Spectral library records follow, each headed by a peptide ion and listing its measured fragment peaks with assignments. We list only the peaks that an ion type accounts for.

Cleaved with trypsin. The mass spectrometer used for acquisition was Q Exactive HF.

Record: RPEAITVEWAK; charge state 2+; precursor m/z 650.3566
102.055;12.2 immonium E
129.102;61.2 y(1)-H2O
130.086;33.1 y(1)-NH3
147.112;55.3 y(1)
159.091;76.5 immonium W
200.140;7.9 y(2)-H2O
201.123;12.6 y(2)-NH3
218.149;42.9 y(2)
254.160;6.4 b(2)
375.219;5.6 b(7)-H2O^2
404.229;25.2 y(3)
533.267;5.7 y(4)
567.325;6.2 b(5)
641.357;15.2 precursor-H2O^2
641.840;14.5 precursor-NH3^2
668.371;13.9 b(6)
767.434;28.2 b(7)
868.489;15.2 a(8)
879.457;8.2 b(8)-NH3
896.480;100.0 b(8)
1054.559;13.7 a(9)
1082.568;24.6 b(9)
1125.609;22.5 y(10)-H2O
1153.597;23.1 b(10)
Certainty: 99%

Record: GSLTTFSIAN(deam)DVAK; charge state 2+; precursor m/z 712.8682
120.080;36.2 immonium F
129.102;53.0 y(1)-H2O
130.086;24.0 y(1)-NH3
147.112;43.0 y(1)
157.133;11.0 internal IA-CO
171.112;12.0 internal VA
185.091;24.1 internal TT-H2O
185.128;9.3 internal IA
187.143;12.4 internal LT-CO
197.128;19.2 internal LT-H2O
201.122;16.0 y(2)-NH3
203.102;10.5 internal TT
215.138;22.1 internal LT
218.149;38.4 y(2)
240.133;53.8 b(3)-H2O
258.145;14.1 b(3)
302.098;10.9 internal AN(deam)D
317.217;35.2 y(3)
341.180;25.8 b(4)-H2O
359.191;20.7 b(4)
401.167;18.6 internal AN(deam)DV
432.244;63.3 y(4)
442.227;24.0 b(5)-H2O
547.270;73.6 y(5)
589.300;8.7 b(6)-H2O
618.306;91.6 y(6)
731.394;36.3 y(7)
818.422;100.0 y(8)
965.491;62.8 y(9)
1066.539;48.5 y(10)
Certainty: 99%

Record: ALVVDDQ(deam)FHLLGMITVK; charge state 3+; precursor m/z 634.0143
110.071;18.3 immonium H
120.080;43.5 immonium F
129.102;27.0 y(1)-H2O
130.086;16.5 y(1)-NH3
147.112;27.3 y(1)
157.133;100.0 a(2)
185.128;58.8 b(2)
284.196;16.6 b(3)
347.228;16.4 y(3)
506.304;10.9 y(9)^2
648.371;16.7 y(6)
759.385;19.1 y(13)^2
761.450;23.9 y(7)
808.920;19.4 y(14)^2
858.457;13.2 y(15)^2
Certainty: 95%

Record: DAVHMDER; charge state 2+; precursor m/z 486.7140
102.055;10.7 immonium E
110.071;90.3 immonium H
159.076;29.9 a(2)
175.119;96.4 y(1)
187.071;34.1 b(2)
304.161;100.0 y(2)
344.147;57.9 y(5)^2
384.135;14.6 internal HMD
419.187;14.9 y(3)
550.228;47.5 y(4)
687.286;64.4 y(5)
Certainty: 99%